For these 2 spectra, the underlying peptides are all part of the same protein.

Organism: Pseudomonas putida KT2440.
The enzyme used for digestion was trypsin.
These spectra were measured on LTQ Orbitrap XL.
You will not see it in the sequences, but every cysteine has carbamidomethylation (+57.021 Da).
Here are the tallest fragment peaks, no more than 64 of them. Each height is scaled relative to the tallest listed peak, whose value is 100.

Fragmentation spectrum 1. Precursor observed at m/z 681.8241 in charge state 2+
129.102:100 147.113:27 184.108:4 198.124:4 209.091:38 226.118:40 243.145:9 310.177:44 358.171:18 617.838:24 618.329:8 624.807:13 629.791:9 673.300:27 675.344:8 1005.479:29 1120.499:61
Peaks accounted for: 147.11 (y1); 310.18 (y2); 675.34 (y5); 1005.48 (y8); 1120.50 (y9); 624.81 (y10²⁺); 243.15 (b2); 358.17 (b3); 129.10 (y1-H2O); 226.12 (b2-NH3)
Assignment: NKDGSWHVEYK
Probability: 99%

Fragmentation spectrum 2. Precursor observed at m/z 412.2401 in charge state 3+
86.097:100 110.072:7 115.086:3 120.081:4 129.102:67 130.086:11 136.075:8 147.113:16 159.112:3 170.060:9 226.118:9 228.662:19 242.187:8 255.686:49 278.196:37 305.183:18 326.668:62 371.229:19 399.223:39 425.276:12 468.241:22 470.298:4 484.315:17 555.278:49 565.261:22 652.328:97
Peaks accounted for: 147.11 (y1); 305.18 (y3); 468.24 (y4); 555.28 (y5); 652.33 (y6); 326.67 (y6²⁺); 242.19 (b2); 371.23 (b3); 484.32 (b4); 129.10 (y1-H2O); 130.09 (y1-NH3); 470.30 (int KEIV); 86.10 (L/I immonium); 136.08 (Y immonium)
Assignment: IKEIVPSYGTK
Probability: 99%

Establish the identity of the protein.
Probable malate:quinone oxidoreductase 2 (mqo2, Q88NF9).

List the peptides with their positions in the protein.
NKDGSWHVEYK (218-228), IKEIVPSYGTK (466-476).

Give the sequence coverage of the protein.
Residue count: 22 covered of 527 total (4%).